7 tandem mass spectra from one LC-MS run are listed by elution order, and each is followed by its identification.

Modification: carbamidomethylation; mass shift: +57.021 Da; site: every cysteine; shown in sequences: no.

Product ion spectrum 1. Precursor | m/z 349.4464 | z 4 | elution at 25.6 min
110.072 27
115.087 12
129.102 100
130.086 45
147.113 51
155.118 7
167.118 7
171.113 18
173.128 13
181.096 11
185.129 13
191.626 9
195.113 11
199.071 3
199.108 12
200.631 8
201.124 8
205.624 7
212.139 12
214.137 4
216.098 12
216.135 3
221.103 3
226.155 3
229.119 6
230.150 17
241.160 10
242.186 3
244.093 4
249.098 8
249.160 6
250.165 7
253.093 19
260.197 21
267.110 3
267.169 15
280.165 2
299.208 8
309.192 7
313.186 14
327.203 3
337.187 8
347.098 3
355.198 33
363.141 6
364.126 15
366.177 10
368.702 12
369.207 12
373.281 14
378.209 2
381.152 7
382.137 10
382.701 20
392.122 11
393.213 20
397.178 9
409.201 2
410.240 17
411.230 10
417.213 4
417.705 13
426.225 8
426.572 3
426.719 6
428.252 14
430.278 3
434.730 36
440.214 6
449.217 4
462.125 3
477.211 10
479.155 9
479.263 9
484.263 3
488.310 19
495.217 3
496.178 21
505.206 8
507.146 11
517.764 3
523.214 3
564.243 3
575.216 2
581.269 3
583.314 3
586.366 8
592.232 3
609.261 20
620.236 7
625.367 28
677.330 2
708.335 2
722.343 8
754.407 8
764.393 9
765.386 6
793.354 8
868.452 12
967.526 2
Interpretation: TKPTVNEHDLLK
P(correct): 0.99
Fragment assignments: 110.072 imm(H), 129.102 y1-H2O, 130.086 y1-NH3, 147.113 y1, 205.624 b4-H2O++, 212.139 b2-H2O, 230.150 b2, 242.186 y2-H2O, 260.197 y2, 299.208 a3, 309.192 b3-H2O, 313.186 y5++, 327.203 b3, 363.141 NEH-H2O internal, 364.126 EHD-H2O internal, 366.177 HDL internal, 368.702 y6-H2O++, 373.281 y3, 381.152 NEH internal, 382.137 EHD internal, 410.240 b4-H2O, 428.252 b4, 434.730 y7++, 479.263 HDLL internal, 484.263 y8++, 488.310 y4, 495.217 EHDL internal, 496.178 NEHD internal, 583.314 y10++, 625.367 y5, 754.407 y6, 868.452 y7, 967.526 y8

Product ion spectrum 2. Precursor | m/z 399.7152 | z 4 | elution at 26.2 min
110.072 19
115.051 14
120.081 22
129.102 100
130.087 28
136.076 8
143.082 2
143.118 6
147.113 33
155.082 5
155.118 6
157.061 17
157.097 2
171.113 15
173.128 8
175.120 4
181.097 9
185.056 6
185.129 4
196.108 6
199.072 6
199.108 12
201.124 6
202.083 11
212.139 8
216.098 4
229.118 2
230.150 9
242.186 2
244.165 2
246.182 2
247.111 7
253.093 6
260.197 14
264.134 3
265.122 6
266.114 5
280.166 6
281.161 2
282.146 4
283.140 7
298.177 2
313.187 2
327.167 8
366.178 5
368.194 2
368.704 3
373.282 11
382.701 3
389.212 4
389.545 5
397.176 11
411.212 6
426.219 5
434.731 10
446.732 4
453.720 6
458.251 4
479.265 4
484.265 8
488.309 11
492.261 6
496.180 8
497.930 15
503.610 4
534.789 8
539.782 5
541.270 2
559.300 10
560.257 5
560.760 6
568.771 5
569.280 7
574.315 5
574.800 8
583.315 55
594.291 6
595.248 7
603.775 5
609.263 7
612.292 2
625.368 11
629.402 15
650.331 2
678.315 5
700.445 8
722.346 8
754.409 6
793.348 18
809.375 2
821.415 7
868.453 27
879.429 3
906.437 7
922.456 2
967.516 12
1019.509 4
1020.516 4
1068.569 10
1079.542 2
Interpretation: SNTKPTVNEHDLLK
P(correct): 0.99
Fragment assignments: 110.072 imm(H), 129.102 y1-H2O, 130.087 y1-NH3, 147.113 y1, 185.056 b2-NH3, 202.083 b2, 242.186 y2-H2O, 260.197 y2, 280.166 PTV-H2O internal, 298.177 PTV internal, 313.187 y5++, 366.178 HDL internal, 368.704 y6-H2O++, 373.282 y3, 389.212 y10+++, 389.545 y10+++ isotope, 426.219 y7-NH3++, 434.731 y7++, 479.265 HDLL internal, 484.265 y8++, 488.309 y4, 496.180 NEHD internal, 503.610 y13+++, 534.789 y9++, 574.315 y10-H2O++, 574.800 y10-NH3++, 583.315 y10++, 603.775 b11-NH3++, 612.292 b11++, 625.368 y5, 754.409 y6, 868.453 y7, 967.516 y8, 1068.569 y9

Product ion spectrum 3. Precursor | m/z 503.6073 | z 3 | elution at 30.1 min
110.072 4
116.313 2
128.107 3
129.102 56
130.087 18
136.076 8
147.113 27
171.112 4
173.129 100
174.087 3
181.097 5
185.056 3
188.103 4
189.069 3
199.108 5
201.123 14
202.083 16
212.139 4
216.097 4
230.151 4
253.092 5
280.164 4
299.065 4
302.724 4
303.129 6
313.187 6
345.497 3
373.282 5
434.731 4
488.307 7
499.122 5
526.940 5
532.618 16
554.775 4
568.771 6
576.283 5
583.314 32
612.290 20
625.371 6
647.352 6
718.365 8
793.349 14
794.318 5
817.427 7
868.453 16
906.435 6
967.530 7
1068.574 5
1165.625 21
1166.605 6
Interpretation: NTKPTVNEHDLLK
P(correct): 0.99
Fragment assignments: 110.072 imm(H), 129.102 y1-H2O, 130.087 y1-NH3, 147.113 y1, 188.103 a2, 216.097 b2, 313.187 y5++, 373.282 y3, 434.731 y7++, 488.307 y4, 568.771 b10++, 583.314 y10++, 625.371 y5, 868.453 y7, 967.530 y8, 1068.574 y9, 1165.625 y10

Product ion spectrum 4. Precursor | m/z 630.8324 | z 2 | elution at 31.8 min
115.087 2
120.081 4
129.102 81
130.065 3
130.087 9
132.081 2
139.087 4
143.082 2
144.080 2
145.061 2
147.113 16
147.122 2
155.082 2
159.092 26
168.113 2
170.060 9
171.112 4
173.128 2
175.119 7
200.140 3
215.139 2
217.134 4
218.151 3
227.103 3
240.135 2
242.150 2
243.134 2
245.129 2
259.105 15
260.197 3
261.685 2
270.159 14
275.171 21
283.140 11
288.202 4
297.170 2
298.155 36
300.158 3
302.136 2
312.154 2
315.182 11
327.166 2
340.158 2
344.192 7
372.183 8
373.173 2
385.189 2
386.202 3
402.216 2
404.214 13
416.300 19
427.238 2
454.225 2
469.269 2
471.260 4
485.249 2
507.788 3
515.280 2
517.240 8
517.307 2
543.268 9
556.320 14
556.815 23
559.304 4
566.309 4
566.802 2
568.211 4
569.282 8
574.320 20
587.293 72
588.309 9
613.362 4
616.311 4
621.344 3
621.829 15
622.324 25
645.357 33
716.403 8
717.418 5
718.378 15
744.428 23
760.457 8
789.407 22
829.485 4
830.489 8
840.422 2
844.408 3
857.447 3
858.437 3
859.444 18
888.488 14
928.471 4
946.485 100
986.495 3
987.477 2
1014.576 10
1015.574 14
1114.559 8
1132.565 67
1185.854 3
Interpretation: KWSDVAGLEGAK
P(correct): 0.99
Fragment assignments: 129.102 y1-H2O, 130.087 y1-NH3, 147.113 y1, 159.092 imm(W), 171.112 VA internal, 200.140 y2-H2O, 215.139 LE-CO internal, 218.151 y2, 242.150 AGL internal, 243.134 LE internal, 275.171 y3, 297.170 b2-H2O, 298.155 b2-NH3, 300.158 GLE internal, 302.136 SDV internal, 315.182 b2, 373.173 SDVA internal, 385.189 b3-NH3, 386.202 y4-H2O, 402.216 b3, 404.214 y4, 517.240 b4, 517.307 y5, 574.320 y6, 616.311 b5, 621.829 p-H2O++, 622.324 p-NH3++, 645.357 y7, 744.428 y8, 840.422 b8-NH3, 857.447 b8, 859.444 y9, 928.471 y10-H2O, 946.485 y10, 986.495 b9, 1114.559 b11, 1132.565 y11

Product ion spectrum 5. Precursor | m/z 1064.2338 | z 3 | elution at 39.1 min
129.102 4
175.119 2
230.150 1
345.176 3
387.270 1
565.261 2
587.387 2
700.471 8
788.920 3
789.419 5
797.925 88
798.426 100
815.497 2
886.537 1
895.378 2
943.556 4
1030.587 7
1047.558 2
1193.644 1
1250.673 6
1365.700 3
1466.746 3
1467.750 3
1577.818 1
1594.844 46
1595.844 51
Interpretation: PHNLTDANIHELARKTEGYSGADISIIVR
P(correct): 0.90
Fragment assignments: 175.119 y1, 387.270 y3, 587.387 y5, 700.471 y6, 815.497 y7, 886.537 y8, 943.556 y9, 1030.587 y10, 1193.644 y11, 1250.673 y12

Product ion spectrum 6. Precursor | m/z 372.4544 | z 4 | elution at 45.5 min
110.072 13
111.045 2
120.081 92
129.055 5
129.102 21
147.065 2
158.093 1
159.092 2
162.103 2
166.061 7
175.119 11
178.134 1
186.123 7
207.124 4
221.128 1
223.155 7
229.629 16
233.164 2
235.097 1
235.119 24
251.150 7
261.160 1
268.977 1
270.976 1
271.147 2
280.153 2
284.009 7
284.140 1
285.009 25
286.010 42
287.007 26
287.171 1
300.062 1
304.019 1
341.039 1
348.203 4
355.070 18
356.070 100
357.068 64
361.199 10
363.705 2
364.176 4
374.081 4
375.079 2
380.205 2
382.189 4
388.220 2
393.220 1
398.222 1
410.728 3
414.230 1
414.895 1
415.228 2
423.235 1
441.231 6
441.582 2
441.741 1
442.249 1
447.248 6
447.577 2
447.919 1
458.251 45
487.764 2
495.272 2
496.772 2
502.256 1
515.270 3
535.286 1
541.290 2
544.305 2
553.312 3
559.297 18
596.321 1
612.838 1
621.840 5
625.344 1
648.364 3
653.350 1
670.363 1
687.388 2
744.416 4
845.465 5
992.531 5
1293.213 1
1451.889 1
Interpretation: FPHLFTGKRTPW
P(correct): 0.95
Fragment assignments: 110.072 imm(H), 120.081 imm(F), 159.092 imm(W), 271.147 y4-H2O++, 280.153 y4++, 284.140 y2-H2O, 287.171 TGK internal, 348.203 PHL internal, 363.705 y6-H2O++, 364.176 b3-H2O, 382.189 b3, 398.222 HLF internal, 414.230 y7-H2O++, 414.895 y10+++, 423.235 y7++, 447.248 y11+++, 487.764 y8-H2O++, 495.272 b4, 496.772 y8++, 541.290 y4-H2O, 544.305 y9-H2O++, 553.312 y9++, 559.297 y4, 596.321 PHLFT internal, 612.838 y10-H2O++, 621.840 y10++, 670.363 y11++, 687.388 y5, 744.416 y6, 845.465 y7, 992.531 y8

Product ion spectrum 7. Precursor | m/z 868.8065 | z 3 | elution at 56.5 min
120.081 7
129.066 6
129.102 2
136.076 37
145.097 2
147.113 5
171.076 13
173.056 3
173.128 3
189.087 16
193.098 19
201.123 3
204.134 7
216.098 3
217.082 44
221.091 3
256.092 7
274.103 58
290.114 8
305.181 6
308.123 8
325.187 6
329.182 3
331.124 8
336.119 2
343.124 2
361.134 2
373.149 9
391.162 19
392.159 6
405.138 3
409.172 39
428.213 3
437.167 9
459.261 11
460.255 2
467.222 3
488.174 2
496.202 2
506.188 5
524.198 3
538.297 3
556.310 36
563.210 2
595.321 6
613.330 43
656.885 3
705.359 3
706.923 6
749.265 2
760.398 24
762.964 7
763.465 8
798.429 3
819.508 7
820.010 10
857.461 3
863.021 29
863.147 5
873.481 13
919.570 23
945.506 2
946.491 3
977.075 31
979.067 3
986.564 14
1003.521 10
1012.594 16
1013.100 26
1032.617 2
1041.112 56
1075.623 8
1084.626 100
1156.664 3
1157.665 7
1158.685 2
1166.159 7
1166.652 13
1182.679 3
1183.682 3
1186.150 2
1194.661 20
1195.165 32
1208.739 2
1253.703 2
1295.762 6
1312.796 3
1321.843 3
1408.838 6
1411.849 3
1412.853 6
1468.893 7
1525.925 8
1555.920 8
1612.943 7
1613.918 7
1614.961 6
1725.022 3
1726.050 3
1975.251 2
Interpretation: TDGYSGADISIIVRDALMQPVRKV
P(correct): 0.90
Fragment assignments: 129.066 GA internal, 136.076 imm(Y), 173.056 DG internal, 173.128 IS-CO internal, 189.087 a2, 201.123 IS internal, 216.098 SGA internal, 217.082 b2, 256.092 b3-H2O, 274.103 b3, 325.187 QPV internal, 336.119 DGY internal, 409.172 a4, 437.167 b4, 506.188 b5-H2O, 524.198 b5, 563.210 b6-H2O, 656.885 y11++, 749.265 b8-H2O, 762.964 y13++, 763.465 y13++ isotope, 819.508 y14++, 820.010 y14++ isotope, 863.021 y15++, 919.570 y16++, 977.075 y17++, 1012.594 y18++, 1013.100 y18++ isotope, 1041.112 y19++, 1075.623 y20-H2O++, 1084.626 y20++, 1156.664 y10, 1157.665 y21-NH3++, 1166.159 y21++, 1166.652 y21++ isotope, 1186.150 y22-NH3++, 1194.661 y22++, 1195.165 y22++ isotope, 1411.849 y12, 1725.022 y15

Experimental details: The sample under study is from Homo sapiens. Precursors were fragmented using HCD.